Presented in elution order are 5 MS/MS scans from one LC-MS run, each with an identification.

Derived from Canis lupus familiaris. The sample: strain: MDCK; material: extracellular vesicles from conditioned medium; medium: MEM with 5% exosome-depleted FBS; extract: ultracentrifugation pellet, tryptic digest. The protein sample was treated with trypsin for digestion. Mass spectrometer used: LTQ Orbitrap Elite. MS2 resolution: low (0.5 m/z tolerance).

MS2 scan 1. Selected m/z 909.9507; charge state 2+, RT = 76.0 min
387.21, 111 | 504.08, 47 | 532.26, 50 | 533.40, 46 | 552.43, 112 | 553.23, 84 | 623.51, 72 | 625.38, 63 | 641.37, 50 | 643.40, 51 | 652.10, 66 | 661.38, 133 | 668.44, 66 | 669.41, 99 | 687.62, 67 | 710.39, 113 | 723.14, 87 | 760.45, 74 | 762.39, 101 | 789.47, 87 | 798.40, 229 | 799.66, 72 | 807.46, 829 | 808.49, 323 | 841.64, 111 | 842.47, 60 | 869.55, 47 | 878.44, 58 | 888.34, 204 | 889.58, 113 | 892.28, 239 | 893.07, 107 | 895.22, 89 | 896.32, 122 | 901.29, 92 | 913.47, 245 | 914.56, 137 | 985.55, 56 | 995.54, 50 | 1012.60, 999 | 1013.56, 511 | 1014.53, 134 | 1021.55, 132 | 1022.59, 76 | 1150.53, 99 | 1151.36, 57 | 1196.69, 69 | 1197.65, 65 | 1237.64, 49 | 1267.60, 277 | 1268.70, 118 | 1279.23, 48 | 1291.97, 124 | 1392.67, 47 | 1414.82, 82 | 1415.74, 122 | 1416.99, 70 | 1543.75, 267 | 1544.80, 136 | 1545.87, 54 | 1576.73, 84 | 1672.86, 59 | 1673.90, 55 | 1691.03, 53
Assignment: SRGPATVEDVPSAFEEK
Reliability: almost certain
Observed mass: 1817.887 Da; Order not shown by the fragments: S1-V7
Fragment ions:
387.21, 111 (y3-H2O) | 504.08, 47 (n/a) | 532.26, 50 (n/a) | 533.40, 46 (n/a) | 552.43, 112 (b6-H2O or y4) | 553.23, 84 (n/a) | 623.51, 72 (y5) | 625.38, 63 (n/a) | 641.37, 50 (a7) | 643.40, 51 (n/a) | 652.10, 66 (n/a) | 661.38, 133 (n/a) | 668.44, 66 (n/a) | 669.41, 99 (b7) | 687.62, 67 (n/a) | 710.39, 113 (y6) | 723.14, 87 (n/a) | 760.45, 74 (n/a) | 762.39, 101 (n/a) | 789.47, 87 (y7-H2O) | 798.40, 229 (b8) | 799.66, 72 (n/a) | 807.46, 829 (y7) | 808.49, 323 (y7 isotope) | 841.64, 111 (n/a) | 842.47, 60 (n/a) | 869.55, 47 (n/a) | 878.44, 58 (n/a) | 888.34, 204 (n/a) | 889.58, 113 (n/a) | 892.28, 239 (n/a) | 893.07, 107 (n/a) | 895.22, 89 (n/a) | 896.32, 122 (n/a) | 901.29, 92 (prec-H2O++) | 913.47, 245 (b9) | 914.56, 137 (b9 isotope) | 985.55, 56 (n/a) | 995.54, 50 (b10-NH3) | 1012.60, 999 (b10) | 1013.56, 511 (b10 isotope) | 1014.53, 134 (n/a) | 1021.55, 132 (y9) | 1022.59, 76 (y9 isotope) | 1150.53, 99 (y10) | 1151.36, 57 (y10 isotope) | 1196.69, 69 (b12) | 1197.65, 65 (b12 isotope) | 1237.64, 49 (n/a) | 1267.60, 277 (b13) | 1268.70, 118 (b13 isotope) | 1279.23, 48 (n/a) | 1291.97, 124 (n/a) | 1392.67, 47 (n/a) | 1414.82, 82 (b14) | 1415.74, 122 (n/a) | 1416.99, 70 (n/a) | 1543.75, 267 (b15) | 1544.80, 136 (b15 isotope) | 1545.87, 54 (n/a) | 1576.73, 84 (n/a) | 1672.86, 59 (b16) | 1673.90, 55 (b16 isotope) | 1691.03, 53 (n/a)

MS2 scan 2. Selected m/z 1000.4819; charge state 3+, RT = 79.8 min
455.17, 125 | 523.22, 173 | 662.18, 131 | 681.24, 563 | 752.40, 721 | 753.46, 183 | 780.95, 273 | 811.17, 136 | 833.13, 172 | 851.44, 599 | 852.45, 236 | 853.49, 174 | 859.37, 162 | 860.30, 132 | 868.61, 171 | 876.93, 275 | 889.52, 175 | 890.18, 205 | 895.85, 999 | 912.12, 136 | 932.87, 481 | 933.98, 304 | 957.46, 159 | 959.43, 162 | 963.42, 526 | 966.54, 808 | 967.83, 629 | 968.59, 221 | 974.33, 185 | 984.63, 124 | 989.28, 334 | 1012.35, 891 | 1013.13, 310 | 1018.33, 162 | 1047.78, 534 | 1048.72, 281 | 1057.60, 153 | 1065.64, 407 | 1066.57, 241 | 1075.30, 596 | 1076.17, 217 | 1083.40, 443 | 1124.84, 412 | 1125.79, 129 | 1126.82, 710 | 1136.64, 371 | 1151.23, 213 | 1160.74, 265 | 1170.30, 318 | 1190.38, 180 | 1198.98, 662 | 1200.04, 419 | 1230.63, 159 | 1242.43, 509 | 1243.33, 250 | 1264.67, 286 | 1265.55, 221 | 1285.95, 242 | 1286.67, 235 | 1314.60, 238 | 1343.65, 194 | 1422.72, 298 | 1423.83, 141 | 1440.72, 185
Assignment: [+42.0106]-ASDGGSSGSSAAPRPLHSAQAVDVASASNFR
Reliability: almost certain
Observed mass: 2998.424 Da; Order not shown by the fragments: A1-D3, R14-L16, S26-A27, S28-R31
Fragment ions:
455.17, 125 (n/a) | 523.22, 173 (y4) | 662.18, 131 (n/a) | 681.24, 563 (y6) | 752.40, 721 (y7) | 753.46, 183 (y7 isotope) | 780.95, 273 (n/a) | 811.17, 136 (n/a) | 833.13, 172 (b18++) | 851.44, 599 (y8) | 852.45, 236 (y8 isotope) | 853.49, 174 (n/a) | 859.37, 162 (n/a) | 860.30, 132 (n/a) | 868.61, 171 (b19++) | 876.93, 275 (n/a) | 889.52, 175 (n/a) | 890.18, 205 (n/a) | 895.85, 999 (y28+++) | 912.12, 136 (n/a) | 932.87, 481 (b20++) | 933.98, 304 (n/a) | 957.46, 159 (n/a) | 959.43, 162 (n/a) | 963.42, 526 (y18++) | 966.54, 808 (y9) | 967.83, 629 (b21++) | 968.59, 221 (n/a) | 974.33, 185 (n/a) | 984.63, 124 (n/a) | 989.28, 334 (n/a) | 1012.35, 891 (y19++) | 1013.13, 310 (n/a) | 1018.33, 162 (n/a) | 1047.78, 534 (y20++) | 1048.72, 281 (n/a) | 1057.60, 153 (n/a) | 1065.64, 407 (y10) | 1066.57, 241 (y10 isotope) | 1075.30, 596 (b23++) | 1076.17, 217 (n/a) | 1083.40, 443 (y21++) | 1124.84, 412 (b24++) | 1125.79, 129 (n/a) | 1126.82, 710 (y22++) | 1136.64, 371 (y11) | 1151.23, 213 (b25-H2O++) | 1160.74, 265 (n/a) | 1170.30, 318 (y23++) | 1190.38, 180 (n/a) | 1198.98, 662 (y24++) | 1200.04, 419 (n/a) | 1230.63, 159 (n/a) | 1242.43, 509 (y25++) | 1243.33, 250 (n/a) | 1264.67, 286 (y12) | 1265.55, 221 (y12 isotope) | 1285.95, 242 (y26++) | 1286.67, 235 (n/a) | 1314.60, 238 (y27++) | 1343.65, 194 (n/a) | 1422.72, 298 (y14) | 1423.83, 141 (y14 isotope) | 1440.72, 185 (b16)

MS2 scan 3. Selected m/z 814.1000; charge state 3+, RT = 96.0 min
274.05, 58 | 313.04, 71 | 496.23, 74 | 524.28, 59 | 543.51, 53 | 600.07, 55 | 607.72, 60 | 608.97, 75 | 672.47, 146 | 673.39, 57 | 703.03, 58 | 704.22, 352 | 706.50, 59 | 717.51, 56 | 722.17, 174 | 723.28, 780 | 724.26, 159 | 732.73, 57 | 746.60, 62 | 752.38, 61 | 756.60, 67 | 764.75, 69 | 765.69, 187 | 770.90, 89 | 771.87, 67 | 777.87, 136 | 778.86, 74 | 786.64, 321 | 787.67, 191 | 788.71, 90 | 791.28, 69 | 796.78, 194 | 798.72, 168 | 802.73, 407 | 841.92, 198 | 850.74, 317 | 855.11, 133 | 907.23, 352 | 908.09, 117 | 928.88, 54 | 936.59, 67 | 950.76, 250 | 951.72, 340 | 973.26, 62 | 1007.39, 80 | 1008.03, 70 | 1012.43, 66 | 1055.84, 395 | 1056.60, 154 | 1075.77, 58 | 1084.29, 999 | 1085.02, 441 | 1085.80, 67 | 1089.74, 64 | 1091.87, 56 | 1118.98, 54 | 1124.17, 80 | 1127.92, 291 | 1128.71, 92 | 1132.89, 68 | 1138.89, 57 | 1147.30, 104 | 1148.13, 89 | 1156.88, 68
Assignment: WSGPLSLQEVEERPQHALHVK
Reliability: almost certain
Observed mass: 2439.278 Da; Order not shown by the fragments: P14-A17, L18-V20
Fragment ions:
274.05, 58 (b2) | 313.04, 71 (b3-H2O) | 496.23, 74 (y4) | 524.28, 59 (n/a) | 543.51, 53 (y9++) | 600.07, 55 (n/a) | 607.72, 60 (n/a) | 608.97, 75 (n/a) | 672.47, 146 (y11++) | 673.39, 57 (n/a) | 703.03, 58 (n/a) | 704.22, 352 (y6 or y18+++) | 706.50, 59 (n/a) | 717.51, 56 (n/a) | 722.17, 174 (y12++) | 723.28, 780 (y19+++ or b7-H2O) | 724.26, 159 (n/a) | 732.73, 57 (n/a) | 746.60, 62 (n/a) | 752.38, 61 (n/a) | 756.60, 67 (b13++) | 764.75, 69 (n/a) | 765.69, 187 (b20+++) | 770.90, 89 (n/a) | 771.87, 67 (n/a) | 777.87, 136 (y13-NH3++ or y13-H2O++) | 778.86, 74 (n/a) | 786.64, 321 (y13++) | 787.67, 191 (n/a) | 788.71, 90 (n/a) | 791.28, 69 (n/a) | 796.78, 194 (n/a) | 798.72, 168 (n/a) | 802.73, 407 (n/a) | 841.92, 198 (y14-NH3++ or y14-H2O++) | 850.74, 317 (y14++) | 855.11, 133 (n/a) | 907.23, 352 (y15++) | 908.09, 117 (n/a) | 928.88, 54 (n/a) | 936.59, 67 (n/a) | 950.76, 250 (y16++) | 951.72, 340 (n/a) | 973.26, 62 (b17++) | 1007.39, 80 (y17++) | 1008.03, 70 (n/a) | 1012.43, 66 (n/a) | 1055.84, 395 (y18++) | 1056.60, 154 (n/a) | 1075.77, 58 (n/a) | 1084.29, 999 (y19++) | 1085.02, 441 (n/a) | 1085.80, 67 (n/a) | 1089.74, 64 (n/a) | 1091.87, 56 (n/a) | 1118.98, 54 (n/a) | 1124.17, 80 (n/a) | 1127.92, 291 (y20++) | 1128.71, 92 (n/a) | 1132.89, 68 (n/a) | 1138.89, 57 (n/a) | 1147.30, 104 (n/a) | 1148.13, 89 (n/a) | 1156.88, 68 (n/a)

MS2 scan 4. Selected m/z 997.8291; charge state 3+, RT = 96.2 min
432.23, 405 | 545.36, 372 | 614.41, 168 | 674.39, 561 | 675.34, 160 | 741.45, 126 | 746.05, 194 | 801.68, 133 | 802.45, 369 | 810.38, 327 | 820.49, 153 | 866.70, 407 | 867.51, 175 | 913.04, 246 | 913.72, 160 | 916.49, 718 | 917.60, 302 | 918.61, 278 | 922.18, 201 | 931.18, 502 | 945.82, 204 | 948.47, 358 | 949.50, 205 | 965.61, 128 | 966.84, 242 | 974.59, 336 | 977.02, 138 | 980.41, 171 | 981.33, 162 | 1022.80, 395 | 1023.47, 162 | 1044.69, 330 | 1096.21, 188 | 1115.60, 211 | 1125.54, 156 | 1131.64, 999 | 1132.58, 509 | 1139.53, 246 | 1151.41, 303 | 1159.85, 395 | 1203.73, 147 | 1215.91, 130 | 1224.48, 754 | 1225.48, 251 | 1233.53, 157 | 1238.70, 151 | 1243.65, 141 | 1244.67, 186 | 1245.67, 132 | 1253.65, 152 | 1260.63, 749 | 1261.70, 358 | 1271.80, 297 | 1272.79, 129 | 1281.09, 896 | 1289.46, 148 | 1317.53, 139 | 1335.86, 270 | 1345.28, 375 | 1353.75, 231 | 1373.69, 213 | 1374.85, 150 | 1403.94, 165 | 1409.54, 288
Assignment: LASSEGFQKPSASLSQLESQNQELQER
Reliability: almost certain
Observed mass: 2990.465 Da; Order not shown by the fragments: L1-S4, E5-Q8, P10-A12, S13-S15, Q25-E26
Fragment ions:
432.23, 405 (y3) | 545.36, 372 (y4) | 614.41, 168 (n/a) | 674.39, 561 (y5) | 675.34, 160 (y5 isotope) | 741.45, 126 (n/a) | 746.05, 194 (b15++) | 801.68, 133 (n/a) | 802.45, 369 (y6) | 810.38, 327 (b16++) | 820.49, 153 (b8) | 866.70, 407 (b17++) | 867.51, 175 (n/a) | 913.04, 246 (n/a) | 913.72, 160 (n/a) | 916.49, 718 (y7) | 917.60, 302 (y7 isotope) | 918.61, 278 (n/a) | 922.18, 201 (b18-H2O++ or y16-NH3++) | 931.18, 502 (b18++) | 945.82, 204 (n/a) | 948.47, 358 (b9) | 949.50, 205 (b9 isotope) | 965.61, 128 (n/a) | 966.84, 242 (n/a) | 974.59, 336 (n/a) | 977.02, 138 (n/a) | 980.41, 171 (n/a) | 981.33, 162 (n/a) | 1022.80, 395 (y18++) | 1023.47, 162 (n/a) | 1044.69, 330 (y8) | 1096.21, 188 (n/a) | 1115.60, 211 (b11-NH3) | 1125.54, 156 (n/a) | 1131.64, 999 (y9) | 1132.58, 509 (n/a) | 1139.53, 246 (n/a) | 1151.41, 303 (n/a) | 1159.85, 395 (b22++) | 1203.73, 147 (b12) | 1215.91, 130 (n/a) | 1224.48, 754 (y21++ or b23++) | 1225.48, 251 (n/a) | 1233.53, 157 (n/a) | 1238.70, 151 (n/a) | 1243.65, 141 (y22-H2O++ or y10-NH3) | 1244.67, 186 (n/a) | 1245.67, 132 (n/a) | 1253.65, 152 (n/a) | 1260.63, 749 (y10) | 1261.70, 358 (y10 isotope) | 1271.80, 297 (b24-H2O++) | 1272.79, 129 (n/a) | 1281.09, 896 (b24++) | 1289.46, 148 (n/a) | 1317.53, 139 (y23++) | 1335.86, 270 (b25-H2O++) | 1345.28, 375 (n/a) | 1353.75, 231 (n/a) | 1373.69, 213 (y11) | 1374.85, 150 (y11 isotope) | 1403.94, 165 (n/a) | 1409.54, 288 (b26++)

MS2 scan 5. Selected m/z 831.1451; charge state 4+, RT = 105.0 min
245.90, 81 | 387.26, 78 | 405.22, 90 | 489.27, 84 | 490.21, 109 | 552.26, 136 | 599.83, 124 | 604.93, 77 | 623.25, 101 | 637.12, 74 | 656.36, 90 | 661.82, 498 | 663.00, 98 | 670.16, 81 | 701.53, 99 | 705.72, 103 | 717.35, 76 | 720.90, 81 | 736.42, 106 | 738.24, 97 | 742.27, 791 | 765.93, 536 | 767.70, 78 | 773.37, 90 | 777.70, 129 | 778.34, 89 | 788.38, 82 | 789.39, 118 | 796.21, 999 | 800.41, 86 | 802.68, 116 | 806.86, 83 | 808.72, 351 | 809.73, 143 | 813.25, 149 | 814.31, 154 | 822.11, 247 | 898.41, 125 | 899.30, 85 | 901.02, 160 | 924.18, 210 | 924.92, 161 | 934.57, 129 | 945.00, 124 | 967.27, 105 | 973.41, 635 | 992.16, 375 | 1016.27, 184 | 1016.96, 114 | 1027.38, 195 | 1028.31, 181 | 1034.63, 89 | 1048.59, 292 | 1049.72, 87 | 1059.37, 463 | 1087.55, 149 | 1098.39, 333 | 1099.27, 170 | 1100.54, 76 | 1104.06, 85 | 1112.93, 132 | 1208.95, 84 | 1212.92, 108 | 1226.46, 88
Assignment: HIDIRPENTHILDGNAADLQAEC[+57.0215]DAFEEK
Reliability: almost certain
Observed mass: 3320.551 Da; Order not shown by the fragments: H1-G14, N15-A16
Fragment ions:
245.90, 81 (n/a) | 387.26, 78 (y3-H2O) | 405.22, 90 (y3) | 489.27, 84 (n/a) | 490.21, 109 (n/a) | 552.26, 136 (y4) | 599.83, 124 (b16+++) | 604.93, 77 (n/a) | 623.25, 101 (y5) | 637.12, 74 (n/a) | 656.36, 90 (n/a) | 661.82, 498 (b18+++) | 663.00, 98 (n/a) | 670.16, 81 (n/a) | 701.53, 99 (n/a) | 705.72, 103 (n/a) | 717.35, 76 (n/a) | 720.90, 81 (n/a) | 736.42, 106 (n/a) | 738.24, 97 (y6) | 742.27, 791 (b20+++) | 765.93, 536 (b21+++) | 767.70, 78 (n/a) | 773.37, 90 (n/a) | 777.70, 129 (n/a) | 778.34, 89 (n/a) | 788.38, 82 (n/a) | 789.39, 118 (n/a) | 796.21, 999 (n/a) | 800.41, 86 (n/a) | 802.68, 116 (n/a) | 806.86, 83 (b14++) | 808.72, 351 (b22+++) | 809.73, 143 (n/a) | 813.25, 149 (n/a) | 814.31, 154 (n/a) | 822.11, 247 (n/a) | 898.41, 125 (y7) | 899.30, 85 (y7 isotope) | 901.02, 160 (n/a) | 924.18, 210 (n/a) | 924.92, 161 (n/a) | 934.57, 129 (b17++) | 945.00, 124 (n/a) | 967.27, 105 (n/a) | 973.41, 635 (b26+++) | 992.16, 375 (b18++) | 1016.27, 184 (n/a) | 1016.96, 114 (n/a) | 1027.38, 195 (y8) | 1028.31, 181 (n/a) | 1034.63, 89 (n/a) | 1048.59, 292 (b19++ or a9) | 1049.72, 87 (n/a) | 1059.37, 463 (b28+++) | 1087.55, 149 (n/a) | 1098.39, 333 (y9) | 1099.27, 170 (y9 isotope) | 1100.54, 76 (n/a) | 1104.06, 85 (n/a) | 1112.93, 132 (b20++) | 1208.95, 84 (n/a) | 1212.92, 108 (b22++) | 1226.46, 88 (y10)